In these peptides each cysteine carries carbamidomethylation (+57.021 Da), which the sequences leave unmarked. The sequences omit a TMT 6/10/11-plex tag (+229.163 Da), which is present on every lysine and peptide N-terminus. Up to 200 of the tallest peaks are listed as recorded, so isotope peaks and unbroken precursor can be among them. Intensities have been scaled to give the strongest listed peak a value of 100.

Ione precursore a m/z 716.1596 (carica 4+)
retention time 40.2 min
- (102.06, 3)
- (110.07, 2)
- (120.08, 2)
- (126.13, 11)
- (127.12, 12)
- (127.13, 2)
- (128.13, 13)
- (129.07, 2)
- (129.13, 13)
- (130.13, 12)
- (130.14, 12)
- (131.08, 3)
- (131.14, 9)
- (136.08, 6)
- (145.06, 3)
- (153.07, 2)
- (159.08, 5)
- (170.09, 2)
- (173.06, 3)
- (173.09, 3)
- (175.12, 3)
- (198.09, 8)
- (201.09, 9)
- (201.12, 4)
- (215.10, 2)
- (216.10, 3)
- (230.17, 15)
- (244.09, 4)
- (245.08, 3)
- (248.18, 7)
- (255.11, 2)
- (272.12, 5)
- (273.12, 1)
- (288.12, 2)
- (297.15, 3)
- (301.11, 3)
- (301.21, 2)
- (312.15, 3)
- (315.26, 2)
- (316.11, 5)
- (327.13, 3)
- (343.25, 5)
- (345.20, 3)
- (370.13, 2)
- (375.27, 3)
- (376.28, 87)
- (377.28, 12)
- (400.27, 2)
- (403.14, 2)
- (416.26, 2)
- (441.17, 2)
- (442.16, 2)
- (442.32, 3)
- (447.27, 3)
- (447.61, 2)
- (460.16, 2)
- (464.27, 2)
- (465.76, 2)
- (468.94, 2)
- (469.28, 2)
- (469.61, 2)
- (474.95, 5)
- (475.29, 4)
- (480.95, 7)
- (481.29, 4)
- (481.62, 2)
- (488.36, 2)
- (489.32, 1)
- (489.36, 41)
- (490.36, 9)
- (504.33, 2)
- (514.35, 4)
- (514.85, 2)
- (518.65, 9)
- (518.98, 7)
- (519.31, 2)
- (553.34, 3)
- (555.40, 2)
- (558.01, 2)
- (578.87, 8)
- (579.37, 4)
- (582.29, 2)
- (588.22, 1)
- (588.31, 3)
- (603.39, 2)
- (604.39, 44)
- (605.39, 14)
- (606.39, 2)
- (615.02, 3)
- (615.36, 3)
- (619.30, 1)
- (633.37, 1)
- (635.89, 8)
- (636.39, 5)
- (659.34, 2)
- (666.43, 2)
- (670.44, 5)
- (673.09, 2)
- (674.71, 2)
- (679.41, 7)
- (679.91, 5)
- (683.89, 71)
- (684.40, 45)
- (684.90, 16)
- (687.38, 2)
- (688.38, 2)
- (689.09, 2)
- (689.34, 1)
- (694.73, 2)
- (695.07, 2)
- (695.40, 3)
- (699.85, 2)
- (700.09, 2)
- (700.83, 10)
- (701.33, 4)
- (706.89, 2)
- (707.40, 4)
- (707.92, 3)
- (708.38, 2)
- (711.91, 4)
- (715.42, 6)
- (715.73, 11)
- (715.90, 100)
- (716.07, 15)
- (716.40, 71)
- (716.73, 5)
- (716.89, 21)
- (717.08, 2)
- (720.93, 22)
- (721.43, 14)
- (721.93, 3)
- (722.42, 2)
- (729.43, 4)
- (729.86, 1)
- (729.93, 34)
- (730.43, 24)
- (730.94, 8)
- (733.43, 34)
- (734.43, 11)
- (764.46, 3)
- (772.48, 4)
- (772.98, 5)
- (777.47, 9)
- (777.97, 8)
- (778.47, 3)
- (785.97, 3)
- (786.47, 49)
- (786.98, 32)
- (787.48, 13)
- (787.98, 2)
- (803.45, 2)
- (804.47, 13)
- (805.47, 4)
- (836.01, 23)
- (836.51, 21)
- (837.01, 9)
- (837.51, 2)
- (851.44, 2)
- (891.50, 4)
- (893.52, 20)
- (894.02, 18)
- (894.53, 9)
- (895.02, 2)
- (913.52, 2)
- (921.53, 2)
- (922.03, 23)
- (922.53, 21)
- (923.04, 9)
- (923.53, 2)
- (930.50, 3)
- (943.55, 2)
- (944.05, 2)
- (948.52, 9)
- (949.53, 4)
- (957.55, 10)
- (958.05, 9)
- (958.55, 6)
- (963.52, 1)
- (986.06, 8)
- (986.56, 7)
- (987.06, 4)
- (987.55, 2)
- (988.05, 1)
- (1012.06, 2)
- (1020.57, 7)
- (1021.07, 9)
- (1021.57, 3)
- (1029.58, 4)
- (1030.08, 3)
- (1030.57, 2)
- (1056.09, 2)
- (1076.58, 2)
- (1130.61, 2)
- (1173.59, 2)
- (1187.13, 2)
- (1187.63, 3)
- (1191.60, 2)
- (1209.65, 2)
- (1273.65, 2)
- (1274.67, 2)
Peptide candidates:
#1 IVIDKENSTIVDGAGSAEDIK, 0.99
Modifications: only the fixed ones
Error: +3.2 ppm
Intensity explained: 63%
Bond coverage: 20 of 20
Species: Oceanidesulfovibrio marinus
Neutral mass: 2860.609 Da
Residues the ladder does not order: none
Explained peaks:
mz,ion
102.06,immonium E
126.13,reporter
127.12,reporter
127.13,reporter
128.13,reporter
129.07,internal GA
129.13,reporter
130.13,reporter
130.14,reporter
131.08,internal SA-CO
131.14,reporter
145.06,internal GS
159.08,internal SA
173.06,internal DG
173.09,internal AE-CO
198.09,internal AGS-H2O
201.09,internal AE
215.10,internal VD
216.10,internal AGS
230.17,intact tag
244.09,internal EN
245.08,internal ED
272.12,internal VDG
273.12,internal GAGS
288.12,internal SAE
301.11,internal DGAG
315.26,a1
316.11,internal AED
343.25,b1
376.28,y1
377.28,y1 iso1
403.14,internal SAED
442.32,b2
465.76,y7-H2O++
489.36,y2
490.36,y2 iso1
514.35,b5++
514.85,b5++ iso1
555.40,b3
578.87,b6++
579.37,b6++ iso1
604.39,y3
605.39,y3 iso1
606.39,y3 iso2
635.89,b7++
636.39,b7++ iso1
670.44,b4
679.41,b8++
679.91,b8++ iso1
688.38,internal KENS
715.42,y4-H2O
720.93,b9-H2O++
721.43,b9-H2O++ iso1
721.93,b9-H2O++ iso2
722.42,b9-H2O++ iso3
729.93,b9++
730.43,b9++ iso1
730.94,b9++ iso2
733.43,y4
734.43,y4 iso1
777.47,b10-H2O++
777.97,b10-H2O++ iso1
778.47,b10-H2O++ iso2
786.47,b10++
786.98,b10++ iso1
787.48,b10++ iso2
787.98,b10++ iso3
804.47,y5
805.47,y5 iso1
836.01,b11++
836.51,b11++ iso1
837.01,b11++ iso2
837.51,b11++ iso3
891.50,y6
893.52,b12++
894.02,b12++ iso1
894.53,b12++ iso2
895.02,b12++ iso3
913.52,b13-NH3++
922.03,b13++
922.53,b13++ iso1
923.04,b13++ iso2
923.53,b13++ iso3
930.50,y7-H2O
948.52,y7
949.53,y7 iso1
957.55,b14++
958.05,b14++ iso1
958.55,b14++ iso2
986.06,b15++
986.56,b15++ iso1
987.06,b15++ iso2
1020.57,b16-H2O++
1021.07,b16-H2O++ iso1
1021.57,b16-H2O++ iso2
1029.58,b16++
1030.08,b16++ iso1
1030.57,b16++ iso2
1056.09,b17-H2O++
1076.58,y9
1173.59,y10-H2O
1187.13,b19++
1187.63,b19++ iso1
1191.60,y10
1273.65,y11-NH3
Probable co-eluting peptide: VEM(+15.99)SETGTVLYVGDGIAR/3 at m/z 714.70, with y1 175.12, y4 416.26, y6 588.31, y7 687.38, y9 963.52

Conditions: Organism(s): Oceanidesulfovibrio marinus. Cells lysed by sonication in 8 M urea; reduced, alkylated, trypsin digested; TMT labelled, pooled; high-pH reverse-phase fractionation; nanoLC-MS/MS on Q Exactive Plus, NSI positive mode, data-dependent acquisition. Digestion of the proteins employed trypsin. The instrument was Q Exactive Plus, and the fragmentation method was HCD.